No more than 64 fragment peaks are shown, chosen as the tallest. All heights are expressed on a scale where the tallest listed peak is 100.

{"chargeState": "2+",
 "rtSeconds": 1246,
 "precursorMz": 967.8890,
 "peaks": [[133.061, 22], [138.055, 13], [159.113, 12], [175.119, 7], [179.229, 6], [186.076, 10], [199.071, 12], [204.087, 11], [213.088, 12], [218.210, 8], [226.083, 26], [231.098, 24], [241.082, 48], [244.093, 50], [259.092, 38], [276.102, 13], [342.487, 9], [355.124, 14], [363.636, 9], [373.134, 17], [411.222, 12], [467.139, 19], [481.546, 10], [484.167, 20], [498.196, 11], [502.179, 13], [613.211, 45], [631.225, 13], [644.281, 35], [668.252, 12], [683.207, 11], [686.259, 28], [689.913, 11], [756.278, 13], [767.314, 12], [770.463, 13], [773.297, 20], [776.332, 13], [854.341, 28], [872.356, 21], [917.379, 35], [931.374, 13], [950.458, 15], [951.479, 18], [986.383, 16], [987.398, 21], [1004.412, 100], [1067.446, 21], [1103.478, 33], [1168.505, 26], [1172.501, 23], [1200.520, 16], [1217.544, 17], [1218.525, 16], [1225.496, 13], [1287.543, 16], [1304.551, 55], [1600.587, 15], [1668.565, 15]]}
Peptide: EEENESNVSGSEHGMSVN - 0.98
Modifications: none; Calculated monoisotopic mass: 1933.7596 Da; Matched intensity: 52%; Bonds covered: 8 of 17; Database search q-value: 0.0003; Precursor neutral mass: 1933.763 Da; Order taken from the database: E3-N4, S6-N7, G10-E12, H13-V17
Matched peaks:
y1: 133.061
EN-H2O internal: 226.083
a2: 231.098
b2-H2O: 241.082
EN internal: 244.093
b2: 259.092
GMS internal: 276.102
EEN-H2O internal: 355.124
EEN internal: 373.134
b4-H2O: 484.167
b4: 502.179
b5-H2O: 613.211
b5: 631.225
y6: 644.281
y9: 917.379
b8: 931.374
y10: 1004.412
y11: 1103.478
y13-NH3: 1287.543
y13: 1304.551

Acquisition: Digested with trypsin. MS/MS fragmentation: HCD.